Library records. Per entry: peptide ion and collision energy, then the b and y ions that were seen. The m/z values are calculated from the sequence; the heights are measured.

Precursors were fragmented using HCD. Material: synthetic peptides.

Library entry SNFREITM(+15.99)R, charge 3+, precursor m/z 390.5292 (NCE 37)
175.119 : 100 = y1; 202.082 : 27 = b2; 212.105 : 4 = y3 2+; 322.154 : 18 = y2; 349.151 : 1 = b3; 411.219 : 3 = y6 2+;
423.202 : 47 = y3; 484.753 : 10 = y7 2+; 505.252 : 16 = b4; 536.286 : 5 = y4; 541.774 : 1 = y8 2+; 634.294 : 13 = b5;
665.329 : 5 = y5

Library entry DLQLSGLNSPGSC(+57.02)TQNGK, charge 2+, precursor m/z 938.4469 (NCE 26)
147.113 : 2 = y1; 204.134 : 10 = y2; 229.118 : 11 = b2; 318.177 : 13 = y3; 357.177 : 56 = b3; 446.236 : 6 = y4;
470.261 : 26 = b4; 547.283 : 11 = y5; 557.293 : 19 = b5; 614.314 : 12 = b6; 660.304 : 1 = y13 2+; 703.820 : 3 = y14 2+;
707.314 : 9 = y6; 727.398 : 25 = b7; 760.362 : 12 = y15 2+; 794.346 : 6 = y7; 824.391 : 13 = y16 2+; 841.441 : 9 = b8;
851.368 : 7 = y8; 928.473 : 35 = b9; 948.420 : 100 = y9; 1035.452 : 45 = y10; 1082.548 : 1 = b11; 1149.495 : 48 = y11;
1169.580 : 1 = b12; 1262.579 : 11 = y12; 1319.601 : 36 = y13; 1329.610 : 1 = b13; 1406.633 : 35 = y14; 1430.658 : 1 = b14;
1519.717 : 9 = y15; 1558.717 : 1 = b15

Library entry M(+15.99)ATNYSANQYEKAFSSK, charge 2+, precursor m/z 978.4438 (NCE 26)
147.113 : 9 = y1; 219.080 : 63 = b2; 234.145 : 28 = y2; 320.127 : 20 = b3; 321.177 : 75 = y3; 434.170 : 23 = b4;
468.245 : 55 = y4; 539.282 : 51 = y5; 597.234 : 56 = b5; 667.377 : 42 = y6; 680.331 : 4 = y12 2+; 684.266 : 11 = b6;
744.825 : 10 = b13 2+; 755.303 : 7 = b7; 761.862 : 12 = y13 2+; 796.420 : 25 = y7; 818.884 : 31 = y14 2+; 861.875 : 2 = b15 2+;
869.408 : 67 = y15 2+; 904.926 : 17 = y16 2+; 959.483 : 37 = y8; 997.404 : 11 = b9; 1087.542 : 23 = y9; 1160.468 : 8 = b10;
1201.585 : 45 = y10; 1272.622 : 45 = y11; 1289.510 : 8 = b11; 1359.654 : 100 = y12; 1417.605 : 4 = b12; 1488.642 : 10 = b13;
1522.717 : 34 = y13; 1635.711 : 17 = b14; 1636.760 : 37 = y14; 1722.743 : 6 = b15; 1737.808 : 10 = y15

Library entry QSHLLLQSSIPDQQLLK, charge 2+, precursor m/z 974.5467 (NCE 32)
147.113 : 11 = y1; 216.098 : 4 = b2; 260.197 : 11 = y2; 353.157 : 40 = b3; 373.281 : 9 = y3; 466.241 : 33 = b4;
501.340 : 7 = y4; 579.325 : 39 = b5; 629.398 : 22 = y5; 692.409 : 27 = b6; 744.425 : 3 = y6; 788.410 : 2 = b14 2+;
820.468 : 16 = b7; 841.478 : 100 = y7; 867.001 : 12 = y15 2+; 907.500 : 5 = b8; 954.562 : 10 = y8; 994.532 : 4 = b9;
1041.594 : 14 = y9; 1107.616 : 8 = b10; 1128.626 : 31 = y10; 1256.684 : 20 = y11; 1369.769 : 29 = y12; 1482.853 : 26 = y13;
1595.937 : 5 = y14

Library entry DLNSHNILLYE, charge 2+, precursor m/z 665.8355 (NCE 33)
148.060 : 35 = y1; 229.118 : 7 = b2; 311.124 : 100 = y2; 397.693 : 5 = b7 2+; 424.208 : 2 = y3; 454.235 : 5 = b8 2+;
567.252 : 14 = b5; 681.295 : 53 = b6; 794.379 : 79 = b7; 907.463 : 83 = b8; 1020.547 : 41 = b9; 1183.611 : 2 = b10